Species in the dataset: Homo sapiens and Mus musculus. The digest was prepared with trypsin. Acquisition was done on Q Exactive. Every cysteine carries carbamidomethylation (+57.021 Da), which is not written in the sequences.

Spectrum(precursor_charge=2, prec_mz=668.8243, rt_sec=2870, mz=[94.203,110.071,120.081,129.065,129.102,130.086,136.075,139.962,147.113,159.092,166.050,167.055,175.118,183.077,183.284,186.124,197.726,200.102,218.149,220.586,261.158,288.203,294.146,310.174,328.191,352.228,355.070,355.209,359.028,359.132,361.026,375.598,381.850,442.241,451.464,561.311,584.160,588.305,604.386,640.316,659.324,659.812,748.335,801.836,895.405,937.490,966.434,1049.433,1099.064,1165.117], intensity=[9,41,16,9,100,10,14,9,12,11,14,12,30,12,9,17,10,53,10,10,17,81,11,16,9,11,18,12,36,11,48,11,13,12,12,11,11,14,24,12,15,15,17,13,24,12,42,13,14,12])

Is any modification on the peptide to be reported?
No, nothing to report.

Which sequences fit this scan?
1) GAGGKAFCAGGDIR (0.99)

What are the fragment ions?
120.081 Imm-F; 129.065 b2; 175.118 y1; 288.203 y2; 442.241 b6; 588.305 y6; 640.316 y13++; 659.812 p-H2O++; 748.335 y7; 895.405 y8; 966.434 y9; 1049.433 b12

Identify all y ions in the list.
y1, y2, y6, y7, y8, y9 and y13.